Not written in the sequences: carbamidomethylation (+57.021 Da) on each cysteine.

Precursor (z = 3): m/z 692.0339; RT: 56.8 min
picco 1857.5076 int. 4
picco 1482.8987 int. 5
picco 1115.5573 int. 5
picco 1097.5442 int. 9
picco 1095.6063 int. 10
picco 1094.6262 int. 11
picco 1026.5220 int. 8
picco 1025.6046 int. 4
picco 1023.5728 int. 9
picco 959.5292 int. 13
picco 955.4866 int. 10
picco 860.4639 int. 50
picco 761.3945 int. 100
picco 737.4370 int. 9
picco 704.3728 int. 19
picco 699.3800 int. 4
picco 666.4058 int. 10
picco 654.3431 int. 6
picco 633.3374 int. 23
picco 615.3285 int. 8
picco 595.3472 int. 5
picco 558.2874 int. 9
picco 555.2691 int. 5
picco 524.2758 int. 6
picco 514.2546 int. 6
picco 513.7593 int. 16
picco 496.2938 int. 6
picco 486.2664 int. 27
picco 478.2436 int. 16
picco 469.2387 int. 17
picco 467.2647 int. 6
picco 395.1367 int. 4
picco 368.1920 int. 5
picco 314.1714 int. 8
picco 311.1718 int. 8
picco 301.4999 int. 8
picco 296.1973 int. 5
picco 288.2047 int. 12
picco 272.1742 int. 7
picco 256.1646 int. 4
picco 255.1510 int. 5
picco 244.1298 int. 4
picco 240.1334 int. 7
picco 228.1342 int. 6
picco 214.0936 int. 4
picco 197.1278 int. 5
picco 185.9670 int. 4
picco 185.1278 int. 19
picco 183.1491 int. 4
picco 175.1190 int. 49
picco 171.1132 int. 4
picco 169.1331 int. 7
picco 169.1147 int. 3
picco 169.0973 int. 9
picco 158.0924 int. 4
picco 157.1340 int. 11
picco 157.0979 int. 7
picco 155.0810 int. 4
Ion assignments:
175.1190	y1
486.2664	y4
633.3374	y5
704.3728	y6
761.3945	y7
860.4639	y8
959.5292	y9
185.1278	b2
314.1714	b3
1115.5573	b12
158.0924	y1-NH3
469.2387	y4-NH3
615.3285	y5-H2O
654.3431	b7-H2O
1097.5442	b12-H2O
157.1340	a2
157.0979	internal VG
169.1331	internal PV-CO
171.1132	internal AV
197.1278	internal PV
228.1342	internal VGA
244.1298	internal ATA
256.1646	internal VVG
Sequence: LAETGTVEATAAVVGAFPVDR (probable)
Modified residues: none | Formula: C91H148N24O31 | Calculated monoisotopic mass: 2073.0742 Da | Error: +2.7 ppm | Precursor neutral mass: 2073.080 Da

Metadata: The sample was taken from Streptomyces peucetius subsp. caesius. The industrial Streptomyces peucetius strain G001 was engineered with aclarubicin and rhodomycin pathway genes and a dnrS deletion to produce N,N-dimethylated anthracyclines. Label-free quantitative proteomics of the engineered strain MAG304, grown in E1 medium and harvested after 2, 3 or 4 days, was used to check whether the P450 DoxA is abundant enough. Proteins were subjected to digestion with trypsin. Spectra from Q Exactive HF, fragmentation method HCD.